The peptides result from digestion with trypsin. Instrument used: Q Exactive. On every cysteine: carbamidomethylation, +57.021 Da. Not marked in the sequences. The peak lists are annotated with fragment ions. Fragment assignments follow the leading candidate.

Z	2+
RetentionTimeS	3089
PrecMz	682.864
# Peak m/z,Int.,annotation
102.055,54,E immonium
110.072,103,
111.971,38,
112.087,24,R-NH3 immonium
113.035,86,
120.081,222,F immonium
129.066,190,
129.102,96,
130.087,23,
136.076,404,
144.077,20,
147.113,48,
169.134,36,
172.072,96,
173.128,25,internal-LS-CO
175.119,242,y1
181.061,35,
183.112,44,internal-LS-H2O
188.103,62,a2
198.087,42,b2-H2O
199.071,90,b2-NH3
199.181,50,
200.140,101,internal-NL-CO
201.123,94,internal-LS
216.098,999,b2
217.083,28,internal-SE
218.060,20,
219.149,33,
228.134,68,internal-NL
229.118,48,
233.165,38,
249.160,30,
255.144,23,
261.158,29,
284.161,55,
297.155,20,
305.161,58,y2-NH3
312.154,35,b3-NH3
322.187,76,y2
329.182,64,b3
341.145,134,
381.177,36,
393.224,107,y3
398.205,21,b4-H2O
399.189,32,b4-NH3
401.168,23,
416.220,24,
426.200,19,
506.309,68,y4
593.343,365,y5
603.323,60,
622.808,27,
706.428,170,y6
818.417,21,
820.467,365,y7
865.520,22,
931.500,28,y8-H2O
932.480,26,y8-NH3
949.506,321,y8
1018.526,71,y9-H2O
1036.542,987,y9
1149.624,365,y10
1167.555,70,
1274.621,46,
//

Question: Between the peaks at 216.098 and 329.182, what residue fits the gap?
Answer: The interval measures 113.084 and matches leucine or isoleucine (L/I), residue mass 113.084.

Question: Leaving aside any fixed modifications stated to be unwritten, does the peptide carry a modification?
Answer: No reportable modification.

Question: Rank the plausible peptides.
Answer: TNLSENLSLAFR, probability 99%

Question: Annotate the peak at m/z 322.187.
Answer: The m/z 322.187 peak is y2, meaning the last 2 residues (FR), charge 1+.

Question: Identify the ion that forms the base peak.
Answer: The peak at m/z 216.098 is the ion b2, which here means the first 2 residues (TN), charge 1+.

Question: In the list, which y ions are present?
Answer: y1, y2, y3, y4, y5, y6, y7, y8, y9 and y10.

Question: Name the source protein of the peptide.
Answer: Galactoside ABC transporter permease (TPE_2605, S5ZQZ4, Treponema pedis), residues 210 to 221.